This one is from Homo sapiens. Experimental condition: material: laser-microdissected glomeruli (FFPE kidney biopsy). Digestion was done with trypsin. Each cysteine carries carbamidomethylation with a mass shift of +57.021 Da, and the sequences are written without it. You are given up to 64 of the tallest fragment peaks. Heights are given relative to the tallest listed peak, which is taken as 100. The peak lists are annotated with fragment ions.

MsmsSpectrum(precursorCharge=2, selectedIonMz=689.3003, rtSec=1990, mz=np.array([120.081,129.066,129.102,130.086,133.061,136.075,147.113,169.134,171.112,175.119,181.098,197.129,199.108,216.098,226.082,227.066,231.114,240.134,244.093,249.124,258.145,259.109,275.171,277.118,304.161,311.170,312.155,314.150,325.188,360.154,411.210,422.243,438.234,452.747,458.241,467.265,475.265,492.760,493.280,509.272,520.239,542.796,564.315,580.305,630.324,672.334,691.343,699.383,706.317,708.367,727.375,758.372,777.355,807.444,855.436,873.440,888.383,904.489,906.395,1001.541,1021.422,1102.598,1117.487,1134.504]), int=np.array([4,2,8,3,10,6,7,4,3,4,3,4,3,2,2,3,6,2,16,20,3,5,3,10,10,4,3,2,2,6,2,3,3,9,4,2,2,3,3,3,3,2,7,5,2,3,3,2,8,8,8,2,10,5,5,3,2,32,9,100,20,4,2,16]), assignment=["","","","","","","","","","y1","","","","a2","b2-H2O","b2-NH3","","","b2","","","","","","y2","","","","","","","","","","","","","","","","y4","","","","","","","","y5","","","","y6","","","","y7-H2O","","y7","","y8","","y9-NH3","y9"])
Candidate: DQLDEAWTDER [99%]
Modified residues: none
Error: +1.2 ppm
Bonds covered: 8 of 10
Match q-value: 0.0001
Source protein: Tensin-2 (TNS2, Q63HR2)
Protein's organism: Homo sapiens
Neutral mass: 1376.586 Da
Residues the ladder does not order: D1-Q2, T8-D9
Likely also present: EFTPPVQAAYQK, 2+, precursor 689.85. Ions: y1 147.11, y2 275.17, b2 277.12, y3 438.23, y4 509.27, y5 580.31, y6 708.37, y8 904.49, y9 1001.54, y10 1102.60